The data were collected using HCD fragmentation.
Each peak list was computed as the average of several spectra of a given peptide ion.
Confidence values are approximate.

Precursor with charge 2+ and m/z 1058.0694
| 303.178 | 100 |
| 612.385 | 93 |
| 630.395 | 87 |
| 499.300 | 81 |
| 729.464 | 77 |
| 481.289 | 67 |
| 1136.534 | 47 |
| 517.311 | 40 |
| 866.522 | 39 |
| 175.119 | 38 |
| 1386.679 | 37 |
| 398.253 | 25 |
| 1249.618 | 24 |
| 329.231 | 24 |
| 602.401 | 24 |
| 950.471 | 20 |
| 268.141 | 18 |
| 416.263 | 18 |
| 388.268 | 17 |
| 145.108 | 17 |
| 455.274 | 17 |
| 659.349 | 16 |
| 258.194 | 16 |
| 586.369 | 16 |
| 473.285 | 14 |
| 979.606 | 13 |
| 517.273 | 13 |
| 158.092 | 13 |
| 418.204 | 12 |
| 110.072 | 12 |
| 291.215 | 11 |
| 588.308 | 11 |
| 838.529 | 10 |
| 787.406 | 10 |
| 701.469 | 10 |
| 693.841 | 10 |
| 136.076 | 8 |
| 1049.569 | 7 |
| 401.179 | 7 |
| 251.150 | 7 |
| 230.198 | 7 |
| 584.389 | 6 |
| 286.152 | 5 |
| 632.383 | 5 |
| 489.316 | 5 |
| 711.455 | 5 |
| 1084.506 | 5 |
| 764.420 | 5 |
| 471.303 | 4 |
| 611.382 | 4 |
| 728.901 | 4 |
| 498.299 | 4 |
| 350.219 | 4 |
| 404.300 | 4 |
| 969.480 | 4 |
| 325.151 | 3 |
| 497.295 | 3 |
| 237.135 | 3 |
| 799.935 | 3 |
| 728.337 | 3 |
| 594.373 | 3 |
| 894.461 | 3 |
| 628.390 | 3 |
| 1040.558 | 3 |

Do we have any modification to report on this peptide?
Yes, namely an iTRAQ 4-plex tag on the N-terminus.

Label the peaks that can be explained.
[(175.119, "y1 +R"), (303.178, "y3 +GA"), (418.204, "y4 +D"), (517.273, "y5 +V"), (588.308, "y6 +A"), (659.349, "y7 +A"), (787.406, "y8 +Q"), (950.471, "y9 +Y"), (1136.534, "y11 +GE"), (1249.618, "y12 +L"), (1386.679, "y13 +H"), (693.841, "y13^2"), (258.194, "b1 +[iTRAQ4plex]-L"), (329.231, "b2 +A"), (416.263, "b3 +S"), (517.311, "b4 +T"), (630.395, "b5 +L"), (729.464, "b6 +V"), (866.522, "b7 +H"), (979.606, "b8 +L"), (728.901, "b12^2"), (764.420, "b13^2 +A"), (799.935, "b14^2 +A"), (158.092, "y1-17"), (286.152, "y3-17"), (401.179, "y4-17"), (398.253, "b3-18"), (499.300, "b4-18"), (612.385, "b5-18"), (711.455, "b6-18"), (230.198, "a1"), (388.268, "a3"), (489.316, "a4"), (602.401, "a5"), (701.469, "a6"), (838.529, "a7"), (237.135, "int(VH)"), (251.150, "int(HL)"), (350.219, "int(LVH)"), (110.072, "immonium H"), (136.076, "immonium Y"), (145.108, "intact tag")]

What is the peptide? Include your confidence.
[iTRAQ4plex]-LASTLVHLGEYQAAVDGAR (confident, 99%)

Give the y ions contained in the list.
y1, y3, y4, y5, y6, y7, y8, y9, y11, y12 and y13.

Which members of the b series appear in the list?
b1, b2, b3, b4, b5, b6, b7, b8, b12, b13 and b14.

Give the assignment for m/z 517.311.
m/z 517.311 corresponds to b4, i.e. the first 4 residues (LAST), charge 1+.